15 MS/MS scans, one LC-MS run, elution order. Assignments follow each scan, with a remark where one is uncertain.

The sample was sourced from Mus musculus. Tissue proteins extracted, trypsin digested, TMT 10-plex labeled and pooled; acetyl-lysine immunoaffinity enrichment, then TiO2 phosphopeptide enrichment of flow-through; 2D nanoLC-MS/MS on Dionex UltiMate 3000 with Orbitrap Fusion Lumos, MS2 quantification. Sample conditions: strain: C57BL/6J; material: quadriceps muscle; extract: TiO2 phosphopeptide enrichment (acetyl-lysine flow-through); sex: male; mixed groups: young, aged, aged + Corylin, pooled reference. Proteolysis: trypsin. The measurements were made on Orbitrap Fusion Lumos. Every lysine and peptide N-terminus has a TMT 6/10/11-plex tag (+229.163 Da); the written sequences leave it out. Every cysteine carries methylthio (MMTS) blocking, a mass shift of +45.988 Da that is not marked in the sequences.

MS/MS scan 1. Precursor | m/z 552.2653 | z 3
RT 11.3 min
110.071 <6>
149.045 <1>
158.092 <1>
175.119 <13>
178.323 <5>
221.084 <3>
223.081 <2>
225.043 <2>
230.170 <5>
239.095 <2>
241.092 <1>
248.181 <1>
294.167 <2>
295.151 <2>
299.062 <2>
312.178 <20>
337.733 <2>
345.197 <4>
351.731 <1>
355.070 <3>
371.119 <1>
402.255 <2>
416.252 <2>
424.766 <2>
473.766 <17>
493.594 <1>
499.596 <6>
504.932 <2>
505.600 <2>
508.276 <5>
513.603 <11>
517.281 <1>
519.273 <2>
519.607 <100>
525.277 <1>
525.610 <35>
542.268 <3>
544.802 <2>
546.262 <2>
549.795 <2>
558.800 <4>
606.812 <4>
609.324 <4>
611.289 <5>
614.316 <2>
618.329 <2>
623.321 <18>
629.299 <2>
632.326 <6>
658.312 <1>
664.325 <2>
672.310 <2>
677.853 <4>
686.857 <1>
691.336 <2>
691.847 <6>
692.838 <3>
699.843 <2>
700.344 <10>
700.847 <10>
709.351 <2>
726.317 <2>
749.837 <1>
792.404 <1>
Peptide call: DKEDS(+79.97)TEHR [near certain, 98%]
Assignments: [(110.071, "immonium H"), (158.092, "y1-NH3"), (175.119, "y1"), (230.170, "tag ion"), (294.167, "y2-H2O"), (295.151, "y2-NH3"), (312.178, "y2"), (345.197, "b1"), (351.731, "b2^2"), (416.252, "b3^2"), (473.766, "b4^2"), (508.276, "b5-H3PO4^2"), (519.607, "precursor-H3PO4^3"), (542.268, "y4"), (546.262, "precursor-H2O^3"), (558.800, "b6-H3PO4^2"), (606.812, "y8-H3PO4^2"), (611.289, "y5-H3PO4"), (623.321, "b7-H3PO4^2"), (672.310, "b7^2"), (691.847, "b8-H3PO4^2"), (726.317, "y6-H3PO4")]

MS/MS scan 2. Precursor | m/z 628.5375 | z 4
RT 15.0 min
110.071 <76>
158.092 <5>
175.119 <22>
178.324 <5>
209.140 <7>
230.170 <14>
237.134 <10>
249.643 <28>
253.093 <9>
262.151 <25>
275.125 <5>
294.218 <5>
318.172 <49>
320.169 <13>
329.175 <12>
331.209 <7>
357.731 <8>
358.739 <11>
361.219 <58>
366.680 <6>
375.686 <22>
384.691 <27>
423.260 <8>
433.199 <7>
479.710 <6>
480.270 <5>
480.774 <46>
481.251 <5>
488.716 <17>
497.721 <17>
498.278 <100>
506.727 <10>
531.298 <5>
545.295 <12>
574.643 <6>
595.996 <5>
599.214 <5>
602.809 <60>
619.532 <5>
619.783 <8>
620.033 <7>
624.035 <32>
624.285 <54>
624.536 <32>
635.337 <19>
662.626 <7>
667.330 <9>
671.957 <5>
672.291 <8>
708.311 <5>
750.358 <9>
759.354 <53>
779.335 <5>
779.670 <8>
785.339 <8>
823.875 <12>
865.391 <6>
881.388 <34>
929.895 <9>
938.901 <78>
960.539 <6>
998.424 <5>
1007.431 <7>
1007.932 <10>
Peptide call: KEEDEDES(-18.01)DEDDHHVSR [likely, 70%] or KEEDEDESD(-18.01)EDDHHVSR [long shot, 15%]
Same sequence; the site is what is uncertain.
Assignments (first sequence): [(110.071, "immonium H"), (158.092, "y1-NH3"), (175.119, "y1"), (209.140, "int(HV-CO)"), (230.170, "tag ion"), (237.134, "int(HV)"), (249.643, "y4^2"), (253.093, "int(DH)"), (262.151, "y2"), (275.125, "int(HH)"), (294.218, "b1^2"), (318.172, "y5^2"), (358.739, "b2^2"), (361.219, "y3"), (366.680, "y6-H2O^2"), (375.686, "y6^2"), (423.260, "b3^2"), (433.199, "y7^2"), (480.270, "y4-H2O"), (480.774, "b4^2"), (481.251, "y4-NH3"), (488.716, "y8-H2O^2"), (497.721, "y8^2"), (498.278, "y4"), (545.295, "b5^2"), (602.809, "b6^2"), (624.035, "precursor-H2O^4"), (624.285, "precursor-NH3^4"), (624.536, "precursor-NH3^4 M+1"), (635.337, "y5"), (667.330, "b7^2"), (671.957, "b13^3"), (672.291, "b13^3 M+1"), (750.358, "y6"), (759.354, "b9^2"), (779.670, "b16^3"), (823.875, "b10^2"), (865.391, "y7"), (881.388, "b11^2"), (929.895, "b12-H2O^2"), (938.901, "b12^2"), (960.539, "b4"), (998.424, "b13-H2O^2"), (1007.431, "b13^2"), (1007.932, "b13^2 M+1")]

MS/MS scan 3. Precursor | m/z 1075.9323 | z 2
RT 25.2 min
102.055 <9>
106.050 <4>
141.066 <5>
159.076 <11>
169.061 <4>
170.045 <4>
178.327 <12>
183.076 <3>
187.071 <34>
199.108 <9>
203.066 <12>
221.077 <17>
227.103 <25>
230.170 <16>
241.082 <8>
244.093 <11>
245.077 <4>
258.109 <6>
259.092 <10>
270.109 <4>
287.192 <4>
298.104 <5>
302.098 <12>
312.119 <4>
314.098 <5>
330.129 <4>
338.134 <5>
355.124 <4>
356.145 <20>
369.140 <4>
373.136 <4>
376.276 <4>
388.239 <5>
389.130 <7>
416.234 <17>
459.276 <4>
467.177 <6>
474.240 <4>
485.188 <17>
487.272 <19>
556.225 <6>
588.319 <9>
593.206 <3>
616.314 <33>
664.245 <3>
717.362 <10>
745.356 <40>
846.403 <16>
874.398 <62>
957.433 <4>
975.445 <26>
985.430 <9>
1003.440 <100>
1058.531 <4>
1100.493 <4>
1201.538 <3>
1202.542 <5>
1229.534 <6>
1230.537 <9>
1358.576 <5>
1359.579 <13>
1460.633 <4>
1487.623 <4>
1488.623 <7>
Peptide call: GEAEEEEPEEEAGEGEDS [near certain, 99%]
Assignments: [(102.055, "immonium E"), (106.050, "y1"), (159.076, "int(GE-CO)"), (169.061, "int(GE-H2O)"), (187.071, "int(GE)"), (199.108, "int(EP-CO)"), (203.066, "y2-H2O"), (221.077, "y2"), (227.103, "int(EP)"), (230.170, "tag ion"), (241.082, "int(EE-H2O)"), (244.093, "int(GEG)"), (245.077, "int(ED)"), (258.109, "int(EAG)"), (259.092, "int(EE)"), (287.192, "b1"), (302.098, "int(GED)"), (312.119, "int(EAE-H2O)"), (330.129, "int(EAE)"), (338.134, "int(EEP-H2O)"), (356.145, "int(EEP)"), (373.136, "int(GEGE)"), (388.239, "a2"), (389.130, "y4-H2O"), (416.234, "b2"), (459.276, "a3"), (485.188, "int(EEEP)"), (487.272, "b3"), (556.225, "int(PEEEA)"), (588.319, "a4"), (593.206, "y6"), (616.314, "b4"), (664.245, "y7"), (717.362, "a5"), (745.356, "b5"), (846.403, "a6"), (874.398, "b6"), (975.445, "a7"), (985.430, "b7-H2O"), (1003.440, "b7"), (1100.493, "b8"), (1201.538, "a9"), (1202.542, "a9 M+1"), (1229.534, "b9"), (1358.576, "b10"), (1487.623, "b11")]

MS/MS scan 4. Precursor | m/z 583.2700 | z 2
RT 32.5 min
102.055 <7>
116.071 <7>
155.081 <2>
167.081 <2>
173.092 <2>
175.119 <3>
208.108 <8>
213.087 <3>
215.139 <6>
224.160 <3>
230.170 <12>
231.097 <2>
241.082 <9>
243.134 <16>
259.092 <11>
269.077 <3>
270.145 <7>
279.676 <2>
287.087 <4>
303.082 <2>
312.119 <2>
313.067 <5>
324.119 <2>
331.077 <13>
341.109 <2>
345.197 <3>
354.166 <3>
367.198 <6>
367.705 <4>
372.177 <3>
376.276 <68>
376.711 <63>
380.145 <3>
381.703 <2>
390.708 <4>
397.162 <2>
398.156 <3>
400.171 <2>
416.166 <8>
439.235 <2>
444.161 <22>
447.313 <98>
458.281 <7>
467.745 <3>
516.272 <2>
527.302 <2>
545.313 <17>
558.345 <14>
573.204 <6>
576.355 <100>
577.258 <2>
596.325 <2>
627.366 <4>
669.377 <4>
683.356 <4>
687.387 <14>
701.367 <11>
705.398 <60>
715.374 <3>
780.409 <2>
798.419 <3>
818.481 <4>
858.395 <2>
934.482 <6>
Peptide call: DLSSS(+79.97)PPGP [very likely, 85%] or DLSS(+79.97)SPPGP [long shot, 5%]
Same sequence; the site is what is uncertain.
Assignments (first sequence): [(116.071, "y1"), (155.081, "y2-H2O"), (173.092, "y2"), (230.170, "tag ion"), (270.145, "y3"), (345.197, "b1"), (367.198, "y4"), (458.281, "b2"), (527.302, "b3-H2O"), (545.313, "b3"), (701.367, "b5-H3PO4"), (798.419, "b6-H3PO4")]

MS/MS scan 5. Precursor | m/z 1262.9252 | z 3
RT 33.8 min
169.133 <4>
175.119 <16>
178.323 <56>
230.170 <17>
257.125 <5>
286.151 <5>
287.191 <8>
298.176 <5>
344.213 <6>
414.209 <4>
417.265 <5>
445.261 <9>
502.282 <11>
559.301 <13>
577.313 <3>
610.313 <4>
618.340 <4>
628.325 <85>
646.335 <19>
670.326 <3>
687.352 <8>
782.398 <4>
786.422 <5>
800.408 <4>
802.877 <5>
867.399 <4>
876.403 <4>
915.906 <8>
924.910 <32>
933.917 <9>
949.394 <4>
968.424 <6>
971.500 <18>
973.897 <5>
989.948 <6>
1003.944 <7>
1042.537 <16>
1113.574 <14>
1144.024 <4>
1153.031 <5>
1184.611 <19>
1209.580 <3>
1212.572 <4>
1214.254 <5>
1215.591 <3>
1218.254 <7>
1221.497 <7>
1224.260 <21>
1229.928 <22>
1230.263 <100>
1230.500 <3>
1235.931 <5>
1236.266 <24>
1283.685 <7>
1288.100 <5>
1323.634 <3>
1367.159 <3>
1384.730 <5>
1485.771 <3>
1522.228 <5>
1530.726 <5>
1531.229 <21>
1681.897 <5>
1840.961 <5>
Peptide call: GGTGGSPGS(+79.97)SSSSGSSREDSAPVTTVAAAGQVQQQQR selected as M+1 [long shot, 25%] or GGTGGSPGSS(+79.97)SSSGSSREDSAPVTTVAAAGQVQQQQR selected as M+1 [long shot, 15%] or GGTGGS(+79.97)PGSSSSSGSSREDSAPVTTVAAAGQVQQQQR selected as M+1 [long shot, 15%] or GGTGGSPGSSS(+79.97)SSGSSREDSAPVTTVAAAGQVQQQQR selected as M+1 [long shot, 10%]
Same sequence; the site is what is uncertain.
Assignments (first sequence): [(175.119, "y1"), (230.170, "tag ion"), (257.125, "int(QQ)"), (286.151, "y2-NH3"), (287.191, "b1"), (298.176, "int(PVT)"), (344.213, "b2"), (414.209, "y3-NH3"), (417.265, "a3"), (445.261, "b3"), (502.282, "b4"), (559.301, "b5"), (618.340, "a6"), (628.325, "b6-H2O"), (646.335, "b6"), (670.326, "y5-NH3"), (687.352, "y5"), (782.398, "b8-H2O"), (786.422, "y6"), (800.408, "b8"), (802.877, "b17-H3PO4^2"), (867.399, "b18-H3PO4^2"), (924.910, "b19-H3PO4^2"), (949.394, "b9-H2O"), (968.424, "b20-H3PO4^2"), (971.500, "y8"), (973.897, "b19^2"), (1003.944, "b21-H3PO4^2"), (1042.537, "y9"), (1113.574, "y10"), (1184.611, "y11"), (1229.928, "precursor-H3PO4^3"), (1230.263, "precursor-H3PO4^3 M+1"), (1283.685, "y12"), (1288.100, "b27-H3PO4^2"), (1323.634, "b28-H3PO4^2"), (1384.730, "y13"), (1485.771, "y14"), (1681.897, "y16")]

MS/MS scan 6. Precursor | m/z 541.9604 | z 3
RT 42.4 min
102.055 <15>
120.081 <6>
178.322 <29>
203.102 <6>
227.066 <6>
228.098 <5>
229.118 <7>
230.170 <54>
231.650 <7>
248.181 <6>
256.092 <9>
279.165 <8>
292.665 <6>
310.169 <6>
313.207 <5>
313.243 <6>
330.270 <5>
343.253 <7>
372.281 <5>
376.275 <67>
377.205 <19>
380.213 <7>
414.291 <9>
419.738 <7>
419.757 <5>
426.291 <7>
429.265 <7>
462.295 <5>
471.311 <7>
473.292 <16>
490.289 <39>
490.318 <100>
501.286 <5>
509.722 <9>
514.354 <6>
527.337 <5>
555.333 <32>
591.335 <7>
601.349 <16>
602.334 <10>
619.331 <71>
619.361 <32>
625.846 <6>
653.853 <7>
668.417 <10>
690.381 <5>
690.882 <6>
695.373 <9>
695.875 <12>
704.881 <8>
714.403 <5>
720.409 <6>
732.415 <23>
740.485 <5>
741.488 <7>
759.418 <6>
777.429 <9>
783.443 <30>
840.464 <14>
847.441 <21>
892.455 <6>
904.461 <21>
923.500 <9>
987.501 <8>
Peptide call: M(+15.99)IELDGTENK [toss-up, 50%] or M(+15.99)LELDGTENK [toss-up, 50%]
I/L variants: identical fragment masses.
Assignments (first sequence): [(102.055, "immonium E"), (229.118, "int(LD)"), (230.170, "tag ion"), (376.275, "y1"), (377.205, "b1"), (380.213, "y5-H2O^2"), (426.291, "b2-CH4SO"), (462.295, "a2"), (473.292, "y2-NH3"), (490.289, "b2"), (490.318, "y2"), (555.333, "b3-CH4SO"), (591.335, "a3"), (601.349, "y3-H2O"), (602.334, "y3-NH3"), (619.331, "b3"), (619.361, "y3"), (668.417, "b4-CH4SO"), (714.403, "b4-H2O"), (720.409, "y4"), (732.415, "b4"), (759.418, "y5-H2O"), (777.429, "y5"), (783.443, "b5-CH4SO"), (840.464, "b6-CH4SO"), (847.441, "b5"), (892.455, "y6"), (904.461, "b6"), (987.501, "b7-H2O")]

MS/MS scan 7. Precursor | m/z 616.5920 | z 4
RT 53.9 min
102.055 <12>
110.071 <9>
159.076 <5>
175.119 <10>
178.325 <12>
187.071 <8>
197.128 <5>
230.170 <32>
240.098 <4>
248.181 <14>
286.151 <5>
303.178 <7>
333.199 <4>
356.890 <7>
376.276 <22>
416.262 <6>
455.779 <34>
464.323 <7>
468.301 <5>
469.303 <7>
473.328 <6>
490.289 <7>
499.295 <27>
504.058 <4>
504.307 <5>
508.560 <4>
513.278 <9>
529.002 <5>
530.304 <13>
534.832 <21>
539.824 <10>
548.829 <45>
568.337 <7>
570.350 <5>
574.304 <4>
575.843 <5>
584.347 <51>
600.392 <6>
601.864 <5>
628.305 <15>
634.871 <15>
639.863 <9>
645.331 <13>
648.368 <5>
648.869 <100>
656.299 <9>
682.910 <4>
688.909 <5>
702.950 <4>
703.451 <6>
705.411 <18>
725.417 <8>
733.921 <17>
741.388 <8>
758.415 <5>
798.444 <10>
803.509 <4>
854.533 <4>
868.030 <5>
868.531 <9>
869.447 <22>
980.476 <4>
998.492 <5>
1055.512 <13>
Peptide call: none found

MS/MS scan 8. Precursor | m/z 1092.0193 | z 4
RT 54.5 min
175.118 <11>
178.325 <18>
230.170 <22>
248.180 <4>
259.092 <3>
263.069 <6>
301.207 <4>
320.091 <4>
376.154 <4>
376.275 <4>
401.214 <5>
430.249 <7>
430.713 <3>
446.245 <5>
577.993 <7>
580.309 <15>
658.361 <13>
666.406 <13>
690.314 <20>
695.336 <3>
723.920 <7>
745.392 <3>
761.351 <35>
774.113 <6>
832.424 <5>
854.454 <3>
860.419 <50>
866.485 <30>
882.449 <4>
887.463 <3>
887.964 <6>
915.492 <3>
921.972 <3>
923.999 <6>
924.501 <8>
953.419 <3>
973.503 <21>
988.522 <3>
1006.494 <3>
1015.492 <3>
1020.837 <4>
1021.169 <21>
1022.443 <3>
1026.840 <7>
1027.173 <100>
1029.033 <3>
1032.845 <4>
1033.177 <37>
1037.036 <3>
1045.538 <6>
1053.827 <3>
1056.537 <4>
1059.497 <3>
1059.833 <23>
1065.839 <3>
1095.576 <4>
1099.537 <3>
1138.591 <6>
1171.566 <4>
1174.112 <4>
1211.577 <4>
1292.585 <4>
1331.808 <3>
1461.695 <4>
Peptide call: TDEDAVLM(+15.99)DGLTESDTASVNENGLDDS(+79.97)EKKPQ(+0.98)R selected as M+1 [long shot, 30%] or TDEDAVLM(+15.99)DGLTESDTASVNEN(+0.98)GLDDS(+79.97)EKKPQR selected as M+1 [long shot, 15%] or TDEDAVLM(+15.99)DGLTES(+79.97)DTASVNENGLDDSEKKPQR selected as M+2 [long shot, 10%] or TDEDAVLM(+15.99)DGLTESDTAS(+79.97)VNENGLDDSEKKPQR selected as M+2 [long shot, 10%]
Assignments (first sequence): [(175.118, "y1"), (230.170, "tag ion"), (320.091, "int(M(+15.99)DG)"), (376.154, "int(LM(+15.99)D)"), (401.214, "y3"), (446.245, "b2"), (690.314, "b4"), (761.351, "b5"), (832.424, "a6"), (860.419, "b6"), (973.503, "b7"), (1056.537, "b8-CH4SO"), (1171.566, "b9-CH4SO"), (1292.585, "b10")]

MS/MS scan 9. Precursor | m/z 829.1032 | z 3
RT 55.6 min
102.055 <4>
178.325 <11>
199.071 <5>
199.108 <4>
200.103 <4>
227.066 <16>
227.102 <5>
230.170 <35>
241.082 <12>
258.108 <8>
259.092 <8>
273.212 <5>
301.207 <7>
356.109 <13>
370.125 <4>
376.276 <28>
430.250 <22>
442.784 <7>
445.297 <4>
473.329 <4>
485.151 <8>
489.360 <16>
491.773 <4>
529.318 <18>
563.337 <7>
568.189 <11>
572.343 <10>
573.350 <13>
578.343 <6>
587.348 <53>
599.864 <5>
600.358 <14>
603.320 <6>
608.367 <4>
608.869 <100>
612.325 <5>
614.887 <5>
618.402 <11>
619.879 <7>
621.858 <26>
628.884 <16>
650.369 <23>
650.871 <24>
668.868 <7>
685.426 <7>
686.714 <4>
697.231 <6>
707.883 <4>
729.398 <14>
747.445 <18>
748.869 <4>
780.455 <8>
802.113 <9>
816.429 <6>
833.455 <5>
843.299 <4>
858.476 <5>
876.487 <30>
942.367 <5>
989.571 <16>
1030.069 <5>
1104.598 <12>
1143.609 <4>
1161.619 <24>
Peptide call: AEVAESKCGDLEEELK selected as M+2 [near certain, 99%]
Assignments: [(102.055, "immonium E"), (230.170, "tag ion"), (273.212, "a1"), (301.207, "b1"), (376.276, "y1"), (430.250, "b2"), (489.360, "y2"), (529.318, "b3"), (578.343, "b7-H2O^2"), (587.348, "b7^2"), (600.358, "b4"), (618.402, "y3"), (729.398, "b5"), (747.445, "y4"), (816.429, "b6"), (858.476, "y5-H2O"), (876.487, "y5"), (989.571, "y6"), (1104.598, "y7"), (1143.609, "y8-H2O"), (1161.619, "y8")]

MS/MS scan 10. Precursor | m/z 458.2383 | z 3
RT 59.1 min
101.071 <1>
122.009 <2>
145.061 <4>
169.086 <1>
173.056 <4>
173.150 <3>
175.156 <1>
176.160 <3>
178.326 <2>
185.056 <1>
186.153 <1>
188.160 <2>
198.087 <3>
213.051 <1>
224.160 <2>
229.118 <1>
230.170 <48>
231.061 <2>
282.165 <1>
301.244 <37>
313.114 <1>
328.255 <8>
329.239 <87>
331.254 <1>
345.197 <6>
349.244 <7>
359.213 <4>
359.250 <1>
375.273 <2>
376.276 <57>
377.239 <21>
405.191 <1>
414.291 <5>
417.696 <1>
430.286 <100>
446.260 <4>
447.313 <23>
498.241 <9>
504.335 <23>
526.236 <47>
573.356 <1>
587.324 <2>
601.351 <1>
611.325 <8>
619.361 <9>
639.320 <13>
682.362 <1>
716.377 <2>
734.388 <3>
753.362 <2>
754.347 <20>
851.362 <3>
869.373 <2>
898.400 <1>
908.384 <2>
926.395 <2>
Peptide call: FCLDN(+0.98)GAK [near certain, 99%]
Assignments: [(145.061, "int(N(+0.98)G-CO)"), (173.056, "int(N(+0.98)G)"), (224.160, "y2^2"), (229.118, "int(LD)"), (230.170, "tag ion"), (231.061, "int(DN(+0.98))"), (349.244, "a1"), (359.250, "y1-NH3"), (376.276, "y1"), (377.239, "b1"), (430.286, "y2-NH3"), (447.313, "y2"), (498.241, "a2"), (504.335, "y3"), (526.236, "b2"), (601.351, "y4-H2O"), (611.325, "a3"), (619.361, "y4"), (639.320, "b3"), (716.377, "y5-H2O"), (734.388, "y5"), (754.347, "b4"), (851.362, "b5-H2O"), (869.373, "b5"), (898.400, "a6"), (908.384, "b6-H2O"), (926.395, "b6")]

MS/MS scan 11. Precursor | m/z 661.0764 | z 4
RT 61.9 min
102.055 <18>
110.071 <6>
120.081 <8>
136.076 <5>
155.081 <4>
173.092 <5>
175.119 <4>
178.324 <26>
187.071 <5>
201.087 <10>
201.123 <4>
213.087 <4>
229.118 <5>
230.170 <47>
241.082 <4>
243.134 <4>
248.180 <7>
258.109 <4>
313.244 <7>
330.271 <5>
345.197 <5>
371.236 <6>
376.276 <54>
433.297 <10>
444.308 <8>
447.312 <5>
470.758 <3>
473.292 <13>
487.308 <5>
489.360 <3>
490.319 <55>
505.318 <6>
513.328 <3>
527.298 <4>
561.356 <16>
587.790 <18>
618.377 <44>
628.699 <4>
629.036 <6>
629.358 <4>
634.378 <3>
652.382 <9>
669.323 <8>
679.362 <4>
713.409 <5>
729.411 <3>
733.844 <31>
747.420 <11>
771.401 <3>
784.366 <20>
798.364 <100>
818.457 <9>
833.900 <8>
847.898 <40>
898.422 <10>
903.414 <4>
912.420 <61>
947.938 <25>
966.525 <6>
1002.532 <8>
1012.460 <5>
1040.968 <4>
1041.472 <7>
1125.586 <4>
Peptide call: N(+0.98)FFTRYDYEEVEAEGANK [near certain, 99%]
Assignments: [(102.055, "immonium E"), (120.081, "immonium F"), (136.076, "immonium Y"), (173.092, "int(EA-CO)"), (187.071, "int(EG)"), (201.087, "int(EA)"), (201.123, "int(EV-CO)"), (229.118, "int(EV)"), (230.170, "tag ion"), (258.109, "int(AEG)"), (345.197, "b1"), (376.276, "y1"), (473.292, "y2-NH3"), (490.319, "y2"), (561.356, "y3"), (587.790, "b7^2"), (618.377, "y4"), (669.323, "b8^2"), (729.411, "y5-H2O"), (733.844, "b9^2"), (747.420, "y5"), (798.364, "b10^2"), (818.457, "y6"), (847.898, "b11^2"), (903.414, "b12-H2O^2"), (912.420, "b12^2"), (947.938, "b13^2"), (1012.460, "b14^2"), (1040.968, "b15^2"), (1041.472, "b15^2 M+1")]

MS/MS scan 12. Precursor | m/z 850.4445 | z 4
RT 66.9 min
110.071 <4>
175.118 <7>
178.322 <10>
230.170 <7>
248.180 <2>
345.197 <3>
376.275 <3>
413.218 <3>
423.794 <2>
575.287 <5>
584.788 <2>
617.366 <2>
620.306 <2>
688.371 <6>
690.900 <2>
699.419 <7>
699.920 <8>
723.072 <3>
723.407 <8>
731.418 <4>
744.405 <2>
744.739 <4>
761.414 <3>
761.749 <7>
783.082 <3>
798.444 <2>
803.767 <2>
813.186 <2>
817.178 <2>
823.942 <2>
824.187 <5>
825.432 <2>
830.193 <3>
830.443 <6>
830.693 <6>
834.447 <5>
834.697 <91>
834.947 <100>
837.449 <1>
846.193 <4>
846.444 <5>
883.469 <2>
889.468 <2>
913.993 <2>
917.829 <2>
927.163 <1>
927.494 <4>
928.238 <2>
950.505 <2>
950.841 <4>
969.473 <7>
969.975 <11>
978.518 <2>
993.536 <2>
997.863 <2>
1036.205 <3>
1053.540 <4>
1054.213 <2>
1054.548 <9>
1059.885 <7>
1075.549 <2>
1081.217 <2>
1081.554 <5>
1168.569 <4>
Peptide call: DTQ(+0.98)LHLDDALRGQEDLKEQLAM(+15.99)VER [very likely, 90%]
Assignments: [(110.071, "immonium H"), (175.118, "y1"), (230.170, "tag ion"), (345.197, "b1"), (413.218, "b5^2"), (575.287, "b3"), (584.788, "b8^2"), (620.306, "b9^2"), (688.371, "b4"), (699.419, "y10-CH4SO^2"), (699.920, "y10-CH4SO^2 M+1"), (731.418, "y10^2"), (744.405, "y17^3"), (744.739, "y17^3 M+1"), (798.444, "y7-CH4SO"), (825.432, "b5"), (834.447, "precursor-CH4SO^4"), (846.193, "precursor-NH3^4"), (846.444, "b18^3"), (927.494, "y8-CH4SO"), (950.505, "b21^3"), (950.841, "b21^3 M+1"), (969.473, "b15^2"), (969.975, "b15^2 M+1"), (1053.540, "b7"), (1075.549, "b24^3"), (1168.569, "b8")]

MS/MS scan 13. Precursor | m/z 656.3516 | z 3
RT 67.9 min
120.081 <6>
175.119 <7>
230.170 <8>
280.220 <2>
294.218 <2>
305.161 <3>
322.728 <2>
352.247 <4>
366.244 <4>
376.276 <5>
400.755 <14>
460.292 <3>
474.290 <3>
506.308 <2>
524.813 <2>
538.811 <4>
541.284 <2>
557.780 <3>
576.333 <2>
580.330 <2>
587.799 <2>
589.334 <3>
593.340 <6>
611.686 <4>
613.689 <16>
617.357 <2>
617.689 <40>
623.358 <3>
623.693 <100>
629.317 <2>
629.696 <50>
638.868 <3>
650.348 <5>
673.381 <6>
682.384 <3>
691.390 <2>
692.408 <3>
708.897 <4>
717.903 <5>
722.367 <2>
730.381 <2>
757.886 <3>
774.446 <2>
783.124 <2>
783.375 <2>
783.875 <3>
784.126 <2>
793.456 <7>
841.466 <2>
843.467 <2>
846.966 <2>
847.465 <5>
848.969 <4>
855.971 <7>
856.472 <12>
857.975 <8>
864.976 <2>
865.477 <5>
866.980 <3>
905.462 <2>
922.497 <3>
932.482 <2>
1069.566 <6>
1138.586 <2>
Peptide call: KGSSFQ(+0.98)T(+79.97)VSALFR [likely, 65%] or KGSS(+79.97)FQTVSALFR selected as M+1 [long shot, 5%]
Assignments (first sequence): [(120.081, "immonium F"), (175.119, "y1"), (230.170, "tag ion"), (294.218, "b1^2"), (305.161, "y2-NH3"), (322.728, "b2^2"), (366.244, "b3^2"), (400.755, "b4-H2O^2"), (474.290, "b5-H2O^2"), (506.308, "y4"), (538.811, "b6-H2O^2"), (589.334, "b7-H3PO4^2"), (593.340, "y5"), (623.693, "precursor-H3PO4^3"), (629.317, "b7-H2O^2"), (638.868, "b8-H3PO4^2"), (650.348, "precursor-H2O^3"), (682.384, "b9-H3PO4^2"), (692.408, "y6"), (717.903, "b10-H3PO4^2"), (722.367, "b9-H2O^2"), (757.886, "b10-H2O^2"), (774.446, "b11-H3PO4^2"), (1138.586, "y10-H3PO4")]

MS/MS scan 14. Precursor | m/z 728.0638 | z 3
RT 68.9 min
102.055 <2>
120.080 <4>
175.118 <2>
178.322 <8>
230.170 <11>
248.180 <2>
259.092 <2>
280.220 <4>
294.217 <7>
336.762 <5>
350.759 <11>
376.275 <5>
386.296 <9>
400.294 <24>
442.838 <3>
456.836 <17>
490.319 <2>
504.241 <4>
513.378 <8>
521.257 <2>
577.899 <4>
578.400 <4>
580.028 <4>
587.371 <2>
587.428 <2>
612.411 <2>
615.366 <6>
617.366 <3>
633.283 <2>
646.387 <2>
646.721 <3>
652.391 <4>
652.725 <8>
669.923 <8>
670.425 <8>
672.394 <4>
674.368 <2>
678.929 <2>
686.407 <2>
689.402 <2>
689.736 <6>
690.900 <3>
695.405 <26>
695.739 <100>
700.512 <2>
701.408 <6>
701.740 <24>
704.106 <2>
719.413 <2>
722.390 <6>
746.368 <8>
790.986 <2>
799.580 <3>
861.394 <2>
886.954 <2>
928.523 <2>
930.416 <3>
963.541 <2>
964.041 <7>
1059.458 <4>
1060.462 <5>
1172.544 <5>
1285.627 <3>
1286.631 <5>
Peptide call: none found

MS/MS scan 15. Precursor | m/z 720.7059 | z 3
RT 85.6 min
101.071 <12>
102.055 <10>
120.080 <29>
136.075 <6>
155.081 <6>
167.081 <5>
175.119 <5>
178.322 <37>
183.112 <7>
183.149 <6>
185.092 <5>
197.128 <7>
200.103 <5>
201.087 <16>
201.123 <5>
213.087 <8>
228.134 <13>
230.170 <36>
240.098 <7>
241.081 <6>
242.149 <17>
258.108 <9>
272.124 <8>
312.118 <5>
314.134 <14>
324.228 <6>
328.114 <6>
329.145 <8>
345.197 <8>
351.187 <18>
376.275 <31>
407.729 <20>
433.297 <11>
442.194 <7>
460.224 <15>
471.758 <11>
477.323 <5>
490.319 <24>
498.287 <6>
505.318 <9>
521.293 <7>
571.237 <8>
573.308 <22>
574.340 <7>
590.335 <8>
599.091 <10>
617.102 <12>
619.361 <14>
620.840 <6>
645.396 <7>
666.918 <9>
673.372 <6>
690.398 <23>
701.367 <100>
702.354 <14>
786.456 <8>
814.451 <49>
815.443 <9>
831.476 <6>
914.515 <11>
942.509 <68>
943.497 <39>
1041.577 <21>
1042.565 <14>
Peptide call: DEVQLKTTY(+79.97)S(+79.97)K selected as M+1 [long shot, 20%] or DEVQLKTT(+79.97)Y(+79.97)SK selected as M+1 [long shot, 5%] or DEVQLKTT(+79.97)YS(+79.97)K selected as M+1 [long shot, 5%]
Same sequence; the site is what is uncertain.
Assignments (first sequence): [(101.071, "immonium Q"), (102.055, "immonium E"), (136.075, "immonium Y"), (230.170, "tag ion"), (345.197, "b1"), (376.275, "y1"), (573.308, "b3"), (673.372, "a4"), (701.367, "b4"), (786.456, "a5"), (814.451, "b5")]